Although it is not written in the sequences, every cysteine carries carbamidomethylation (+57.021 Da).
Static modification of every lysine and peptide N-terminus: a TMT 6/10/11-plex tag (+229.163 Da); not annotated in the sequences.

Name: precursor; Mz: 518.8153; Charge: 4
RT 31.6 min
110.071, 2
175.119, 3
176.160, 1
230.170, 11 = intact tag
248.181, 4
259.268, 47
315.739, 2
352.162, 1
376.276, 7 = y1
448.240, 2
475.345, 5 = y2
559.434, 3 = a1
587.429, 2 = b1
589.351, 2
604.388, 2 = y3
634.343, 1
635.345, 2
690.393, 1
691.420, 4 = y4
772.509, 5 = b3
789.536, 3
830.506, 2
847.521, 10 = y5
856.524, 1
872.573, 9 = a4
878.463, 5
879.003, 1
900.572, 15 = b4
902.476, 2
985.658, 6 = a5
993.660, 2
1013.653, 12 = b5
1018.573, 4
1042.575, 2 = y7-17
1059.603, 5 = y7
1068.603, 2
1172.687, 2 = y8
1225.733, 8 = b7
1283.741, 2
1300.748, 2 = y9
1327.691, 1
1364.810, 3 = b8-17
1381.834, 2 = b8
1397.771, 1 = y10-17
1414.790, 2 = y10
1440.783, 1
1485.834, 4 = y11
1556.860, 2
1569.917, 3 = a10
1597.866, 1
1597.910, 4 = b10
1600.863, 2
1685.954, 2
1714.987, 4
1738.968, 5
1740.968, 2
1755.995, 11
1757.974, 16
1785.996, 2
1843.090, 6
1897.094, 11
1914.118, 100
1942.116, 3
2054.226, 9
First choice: KANQLPDRSEVK - almost certain, 99%
Mods: only the fixed ones; Elemental formula: C82[13C]12H161N22[15N]3O26; Calculated monoisotopic mass: 2071.2358 Da; Cleavages seen: 10 of 11; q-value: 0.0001; From protein: Oligopeptidase PepF (pepF, O31605); Protein positions: 67-78; Protein's organism: Bacillus subtilis; Precursor neutral mass: 2071.232 Da

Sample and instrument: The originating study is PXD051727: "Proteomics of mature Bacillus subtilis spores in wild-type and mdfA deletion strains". The sample was taken from Bacillus subtilis PY79. The digest was prepared with trypsin. Mass spectrometer: Orbitrap Fusion.